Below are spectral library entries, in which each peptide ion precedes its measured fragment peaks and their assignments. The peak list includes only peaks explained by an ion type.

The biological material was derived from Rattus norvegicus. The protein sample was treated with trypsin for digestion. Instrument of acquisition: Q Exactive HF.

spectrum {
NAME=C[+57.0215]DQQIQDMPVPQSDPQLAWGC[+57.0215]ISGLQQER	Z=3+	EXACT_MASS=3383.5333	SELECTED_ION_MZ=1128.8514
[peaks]
peak 159.092 I=61 imm(W); peak 175.119 I=101 y1; peak 198.124 I=63 PQ-CO internal; peak 226.119 I=393 PQ internal; peak 244.093 I=43 DQ internal; peak 257.124 I=56 QQ internal; peak 276.065 I=61 b2; peak 304.162 I=43 y2; peak 313.151 I=71 PQS internal; peak 339.203 I=135 PQL internal
peak 372.152 I=40 DQQ internal; peak 404.122 I=138 b3; peak 410.240 I=108 PQLA internal; peak 428.178 I=491 PQSD internal; peak 432.220 I=70 y3; peak 472.185 I=33 QDMP internal; peak 485.235 I=45 DQQI internal; peak 515.154 I=70 b4-NH3; peak 532.182 I=281 b4; peak 560.279 I=111 y4
peak 617.272 I=61 a5; peak 624.297 I=66 PVPQSD internal; peak 628.238 I=69 b5-NH3; peak 645.266 I=181 b5; peak 653.290 I=127 PQSDPQ internal; peak 673.363 I=47 y5; peak 730.385 I=221 y6; peak 773.324 I=46 b6; peak 817.416 I=464 y7; peak 871.327 I=45 b7-NH3
peak 888.352 I=124 b7; peak 930.500 I=164 y8; peak 1002.369 I=61 b8-NH3; peak 1019.392 I=113 b8; peak 1090.531 I=203 y9; peak 1130.529 I=44 y10-NH3; peak 1147.553 I=1000 y10; peak 1215.513 I=82 b10; peak 1316.611 I=46 y11-NH3; peak 1333.632 I=844 y11
peak 1404.670 I=634 y12; peak 1517.754 I=220 y13; peak 1725.841 I=52 y15-NH3; peak 1742.865 I=483 y15; peak 1944.922 I=45 y17; peak 2153.014 I=62 y19-NH3; peak 2170.039 I=227 y19
}
Confidence in the match: almost certain

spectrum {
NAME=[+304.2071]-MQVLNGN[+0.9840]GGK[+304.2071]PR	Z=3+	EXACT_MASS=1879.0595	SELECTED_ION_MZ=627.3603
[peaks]
peak 175.119 I=46 y1; peak 255.145 I=52 y2-NH3; peak 272.172 I=64 y2; peak 305.215 I=109 tag ion; peak 408.259 I=40 a1; peak 436.255 I=105 b1; peak 564.314 I=158 b2; peak 663.382 I=147 b3; peak 776.466 I=75 b4; peak 818.517 I=485 y5
peak 990.567 I=121 y7; peak 1062.559 I=186 b7; peak 1087.583 I=49 y8-NH3; peak 1104.609 I=219 y8; peak 1217.693 I=234 y9; peak 1316.763 I=88 y10; peak 1444.821 I=126 y11; peak 1608.902 I=41 b10; peak 1880.068 I=1000 precursor
}
Confidence in the match: almost certain

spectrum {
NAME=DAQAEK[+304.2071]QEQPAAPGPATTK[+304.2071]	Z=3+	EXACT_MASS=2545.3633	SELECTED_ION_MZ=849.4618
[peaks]
peak 141.102 I=54 PA-CO internal; peak 155.081 I=51 PG internal; peak 159.076 I=28 a2; peak 169.097 I=91 PA internal; peak 187.071 I=36 b2; peak 200.103 I=23 AQ internal; peak 226.118 I=26 QP internal; peak 240.134 I=50 PAA internal; peak 252.134 I=41 PGP internal; peak 258.108 I=28 QE internal
peak 305.214 I=38 tag ion; peak 315.130 I=56 b3; peak 323.171 I=50 APGP internal; peak 355.161 I=22 EQP internal; peak 368.156 I=16 b4-H2O; peak 369.141 I=17 b4-NH3; peak 386.167 I=55 b4; peak 451.320 I=121 y1; peak 552.367 I=178 y2; peak 561.368 I=23 K[+304.2071]Q internal
peak 562.349 I=24 EK[+304.2071] internal; peak 633.391 I=47 AEK[+304.2071] internal; peak 653.415 I=220 y3; peak 690.410 I=56 EK[+304.2071]Q internal; peak 724.452 I=71 y4; peak 761.447 I=55 QAEK[+304.2071] internal; peak 803.494 I=55 y5-H2O; peak 818.468 I=51 K[+304.2071]QEQ internal; peak 819.455 I=75 EK[+304.2071]QE internal; peak 821.505 I=267 y5
peak 860.517 I=29 y6-H2O; peak 878.526 I=175 y6; peak 919.516 I=23 a6; peak 947.511 I=195 b6; peak 957.568 I=69 y7-H2O; peak 975.579 I=1000 y7; peak 1046.617 I=125 y8; peak 1075.570 I=91 b7; peak 1204.612 I=170 b8; peak 1214.706 I=130 y10
peak 1304.677 I=32 a9; peak 1315.647 I=30 b9-NH3; peak 1332.671 I=216 b9; peak 1429.725 I=16 b10; peak 1500.761 I=69 b11; peak 1543.802 I=19 a12; peak 1553.781 I=17 b12-H2O; peak 1571.797 I=75 b12
}
Confidence in the match: almost certain

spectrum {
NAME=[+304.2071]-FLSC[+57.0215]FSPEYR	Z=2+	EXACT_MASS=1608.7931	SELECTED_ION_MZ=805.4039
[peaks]
peak 120.081 I=109 imm(F); peak 136.076 I=64 imm(Y); peak 158.092 I=50 y1-NH3; peak 175.119 I=202 y1; peak 305.214 I=83 tag ion; peak 321.156 I=61 y2-NH3; peak 338.182 I=297 y2; peak 390.165 I=23 PEY internal; peak 424.288 I=67 a1; peak 452.283 I=160 b1
peak 547.251 I=120 y4-NH3; peak 564.278 I=95 y4; peak 565.367 I=84 b2; peak 634.283 I=27 y5-NH3; peak 651.310 I=51 y5; peak 652.399 I=59 b3; peak 784.437 I=30 a4; peak 798.378 I=50 y6; peak 812.430 I=92 b4; peak 931.504 I=43 a5
peak 958.409 I=55 y7; peak 959.498 I=80 b5; peak 1018.534 I=29 a6; peak 1028.520 I=34 b6-H2O; peak 1045.441 I=137 y8; peak 1046.529 I=135 b6; peak 1158.525 I=169 y9; peak 1272.625 I=67 b8; peak 1609.800 I=1000 precursor
}
Confidence in the match: almost certain

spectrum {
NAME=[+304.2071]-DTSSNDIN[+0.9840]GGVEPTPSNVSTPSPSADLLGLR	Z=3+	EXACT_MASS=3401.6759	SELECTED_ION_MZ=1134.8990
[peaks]
peak 157.097 I=39 GV internal; peak 171.113 I=38 LG internal; peak 175.119 I=60 y1; peak 185.092 I=39 PS internal; peak 199.108 I=39 PT internal; peak 230.077 I=29 ND internal; peak 281.125 I=43 PSN-H2O internal; peak 299.135 I=122 PSN internal; peak 301.151 I=33 SNV internal; peak 329.146 I=19 N[+0.9840]GGV internal
peak 345.225 I=71 y3; peak 398.203 I=118 PSNV internal; peak 420.241 I=70 b1; peak 458.188 I=25 NDIN[+0.9840] internal; peak 458.309 I=30 y4; peak 485.236 I=23 PSNVS internal; peak 521.289 I=42 b2; peak 571.393 I=157 y5; peak 596.304 I=67 PTPSNV internal; peak 608.321 I=60 b3
peak 686.420 I=37 y6; peak 695.353 I=58 b4; peak 757.457 I=28 y7; peak 809.396 I=70 b5; peak 844.489 I=32 y8; peak 906.407 I=26 b6-H2O; peak 924.423 I=515 b6; peak 941.542 I=269 y9; peak 1009.511 I=25 a7; peak 1028.574 I=80 y10
peak 1037.507 I=326 b7; peak 1107.612 I=40 y11-H2O; peak 1125.627 I=1000 y11; peak 1152.534 I=205 b8; peak 1208.662 I=20 y12-H2O; peak 1209.556 I=89 b9; peak 1226.675 I=198 y12; peak 1248.563 I=50 b10-H2O; peak 1266.578 I=185 b10; peak 1295.695 I=35 y13-H2O
peak 1313.707 I=560 y13; peak 1337.652 I=54 a11; peak 1347.635 I=32 b11-H2O; peak 1365.646 I=196 b11; peak 1412.775 I=95 y14; peak 1466.692 I=37 a12; peak 1476.672 I=50 b12-H2O; peak 1494.689 I=316 b12; peak 1526.818 I=48 y15; peak 1613.852 I=29 y16
peak 1692.774 I=41 b14; peak 1693.883 I=20 y17-NH3; peak 1710.902 I=239 y17; peak 1811.953 I=21 y18; peak 1909.004 I=139 y19
}
Confidence in the match: almost certain